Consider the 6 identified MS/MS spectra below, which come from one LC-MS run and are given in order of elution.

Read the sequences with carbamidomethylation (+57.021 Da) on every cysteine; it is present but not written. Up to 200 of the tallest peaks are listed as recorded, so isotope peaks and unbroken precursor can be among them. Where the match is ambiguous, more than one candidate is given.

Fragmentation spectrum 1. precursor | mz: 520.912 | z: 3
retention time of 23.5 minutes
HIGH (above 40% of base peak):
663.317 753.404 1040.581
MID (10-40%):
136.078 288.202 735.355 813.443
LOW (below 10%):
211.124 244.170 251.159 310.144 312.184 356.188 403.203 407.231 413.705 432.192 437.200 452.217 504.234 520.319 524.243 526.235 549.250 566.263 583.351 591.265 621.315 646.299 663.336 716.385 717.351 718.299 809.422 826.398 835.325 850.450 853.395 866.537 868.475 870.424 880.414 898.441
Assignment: GEIHSPNYPNNYR (probable)
Chemical formula: C68H97N21O22
Share of listed intensity explained: 25%
Assignments: 136.078 [Y immonium] | 452.217 [y3] | 524.243 [b5] | 549.250 [y4-NH3] | 566.263 [y4] | 646.299 [y5-NH3] | 663.317 [y5] | 718.299 [b7-NH3] | 735.355 [b7] | 826.398 [y6]

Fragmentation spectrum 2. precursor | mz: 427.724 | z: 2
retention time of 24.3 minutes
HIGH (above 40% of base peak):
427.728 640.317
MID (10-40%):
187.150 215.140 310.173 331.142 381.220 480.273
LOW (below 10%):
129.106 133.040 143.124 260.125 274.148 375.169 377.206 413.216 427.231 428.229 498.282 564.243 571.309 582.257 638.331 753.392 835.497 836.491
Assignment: TLCVAYK (confident)
Chemical formula: C38H63N9O11S
Share of listed intensity explained: 74%
Assignments: 215.140 [b2] | 310.173 [y2] | 331.142 [int CVA] | 375.169 [b3] | 377.206 [y6 2+] | 381.220 [y3] | 427.728 [precursor 2+] | 428.229 [precursor 2+ isotope] | 480.273 [y4] | 640.317 [y5] | 753.392 [y6]

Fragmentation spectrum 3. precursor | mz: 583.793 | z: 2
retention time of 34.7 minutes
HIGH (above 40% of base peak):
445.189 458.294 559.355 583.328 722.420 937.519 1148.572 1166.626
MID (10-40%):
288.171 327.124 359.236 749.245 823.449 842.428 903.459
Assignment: DNNTYTVALR (probable)
Chemical formula: C49H79N15O18
Share of listed intensity explained: 35%
Assignments: 359.236 [y3] | 559.355 [y5] | 722.420 [y6] | 937.519 [y8]

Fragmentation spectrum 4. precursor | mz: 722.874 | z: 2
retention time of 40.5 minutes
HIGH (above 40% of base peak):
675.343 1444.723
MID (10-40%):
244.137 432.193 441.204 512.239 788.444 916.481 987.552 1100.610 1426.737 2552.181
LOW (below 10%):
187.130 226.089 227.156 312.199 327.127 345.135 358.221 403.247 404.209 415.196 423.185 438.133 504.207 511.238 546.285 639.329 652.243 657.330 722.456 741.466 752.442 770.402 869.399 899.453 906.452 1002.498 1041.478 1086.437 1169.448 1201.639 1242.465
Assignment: QDTLAQIPGYNPK (probable)
Chemical formula: C64H101N17O21
Share of listed intensity explained: 42%
Assignments: 327.127 [b3-H2O] | 345.135 [b3] | 441.204 [b4-NH3] | 512.239 [b5-NH3] | 657.330 [b6] | 675.343 [y6] | 770.402 [b7] | 788.444 [y7] | 899.453 [y8-NH3] | 906.452 [b9-H2O] | 916.481 [y8] | 1100.610 [y10] | 1201.639 [y11]

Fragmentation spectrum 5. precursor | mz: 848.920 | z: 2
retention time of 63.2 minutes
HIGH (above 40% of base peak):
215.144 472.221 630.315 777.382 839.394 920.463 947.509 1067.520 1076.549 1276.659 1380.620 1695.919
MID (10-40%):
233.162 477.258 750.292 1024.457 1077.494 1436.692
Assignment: LFCSLEGLFPASEAR (probable)
Chemical formula: C76H117N19O23S
Share of listed intensity explained: 58%
Assignments: 233.162 [a2] | 630.315 [y6] | 777.382 [y7] | 920.463 [b8] | 947.509 [y9] | 1067.520 [b9] | 1076.549 [y10] | 1276.659 [y12] | 1436.692 [y13]

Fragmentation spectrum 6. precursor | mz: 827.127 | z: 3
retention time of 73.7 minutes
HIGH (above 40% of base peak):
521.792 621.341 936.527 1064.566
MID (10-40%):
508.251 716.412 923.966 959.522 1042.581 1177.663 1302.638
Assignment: [Acetyl]-SHIQIPAGLTELLQGYTVEVLR (probable)
Chemical formula: C112H183N29O34
Share of listed intensity explained: 81%
Assignments: 508.251 [b4] | 521.792 [b10-H2O 2+] | 621.341 [b5] | 936.527 [y8] | 959.522 [b9] | 1042.581 [b10-H2O] | 1064.566 [y9] | 1177.663 [y10]

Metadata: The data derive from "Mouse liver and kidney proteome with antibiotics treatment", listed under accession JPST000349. The sample was obtained from Mus musculus. Digestion was done with trypsin. Instrument for these spectra: TripleTOF 5600.